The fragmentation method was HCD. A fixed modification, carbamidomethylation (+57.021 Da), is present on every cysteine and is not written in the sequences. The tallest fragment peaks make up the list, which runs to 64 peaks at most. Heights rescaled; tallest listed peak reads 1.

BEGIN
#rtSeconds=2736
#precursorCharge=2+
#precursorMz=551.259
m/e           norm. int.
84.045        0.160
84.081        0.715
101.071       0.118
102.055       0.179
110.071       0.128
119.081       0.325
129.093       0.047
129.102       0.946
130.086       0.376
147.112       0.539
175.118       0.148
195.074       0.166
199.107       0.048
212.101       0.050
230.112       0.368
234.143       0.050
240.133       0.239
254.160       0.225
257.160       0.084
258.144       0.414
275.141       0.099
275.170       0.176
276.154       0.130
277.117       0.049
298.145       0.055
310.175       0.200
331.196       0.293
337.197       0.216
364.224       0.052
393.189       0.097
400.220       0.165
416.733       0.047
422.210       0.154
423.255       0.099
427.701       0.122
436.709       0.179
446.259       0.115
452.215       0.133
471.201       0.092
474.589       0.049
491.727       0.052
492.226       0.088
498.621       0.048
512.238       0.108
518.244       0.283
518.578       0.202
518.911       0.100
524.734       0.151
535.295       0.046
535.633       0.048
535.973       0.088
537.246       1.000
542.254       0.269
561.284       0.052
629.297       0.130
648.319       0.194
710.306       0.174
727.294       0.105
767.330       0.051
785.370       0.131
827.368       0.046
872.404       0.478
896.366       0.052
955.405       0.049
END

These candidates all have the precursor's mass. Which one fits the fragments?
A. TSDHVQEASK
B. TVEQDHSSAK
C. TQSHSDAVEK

TQSHSDAVEK (C).

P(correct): 99%
Peak labels: 129.102 is y1-H2O | 84.081 is Imm-K-NH3 | 147.112 is y1 | 872.404 is y8 | 258.144 is y2-H2O | 130.086 is y1-NH3 | 230.112 is b2 | 542.254 is precursor-H2O++ | 648.319 is y6 | 102.055 is Imm-E | 436.709 is y8++ | 84.045 is Imm-E-H2O | 785.370 is y7 | 276.154 is y2 | 110.071 is Imm-H | 427.701 is y8-H2O++ | 101.071 is Imm-Q | 446.259 is y4 | 727.294 is b7 | 393.189 is y7++ | 492.226 is y9-NH3++ | 561.284 is y5 | 491.727 is y9-H2O++ | 212.101 is b2-H2O | 955.405 is b9